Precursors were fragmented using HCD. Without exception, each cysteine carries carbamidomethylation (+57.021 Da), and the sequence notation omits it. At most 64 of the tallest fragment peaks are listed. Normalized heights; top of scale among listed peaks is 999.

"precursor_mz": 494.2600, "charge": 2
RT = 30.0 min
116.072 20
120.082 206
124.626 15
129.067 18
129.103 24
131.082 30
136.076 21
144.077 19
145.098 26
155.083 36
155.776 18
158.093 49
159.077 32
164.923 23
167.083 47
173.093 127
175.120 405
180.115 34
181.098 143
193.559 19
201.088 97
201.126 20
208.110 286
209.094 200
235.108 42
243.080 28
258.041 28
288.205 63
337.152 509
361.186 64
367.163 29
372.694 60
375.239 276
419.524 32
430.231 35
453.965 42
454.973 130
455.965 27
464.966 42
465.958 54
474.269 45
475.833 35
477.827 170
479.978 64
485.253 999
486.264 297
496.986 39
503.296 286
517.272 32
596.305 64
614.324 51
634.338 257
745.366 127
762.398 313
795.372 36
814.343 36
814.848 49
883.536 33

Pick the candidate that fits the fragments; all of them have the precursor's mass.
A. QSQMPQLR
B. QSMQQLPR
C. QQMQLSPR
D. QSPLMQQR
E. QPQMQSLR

It is E, QPQMQSLR. The number of matched b and y ions is 3 for A, 2 for B, 2 for C, 2 for D and 7 for E.

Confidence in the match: firm, 99%
Matched peaks: 175.120 y1 | 288.205 y2 | 375.239 y3 | 503.296 y4 | 634.338 y5 | 762.398 y6 | 430.231 y7^2+ | 158.093 y1-NH3 | 745.366 y6-NH3 | 372.694 y6-H2O^2+ | 208.110 b2-H2O | 209.094 b2-NH3 | 337.152 b3-NH3 | 485.253 precursor-H2O^2+ | 201.126 internal SL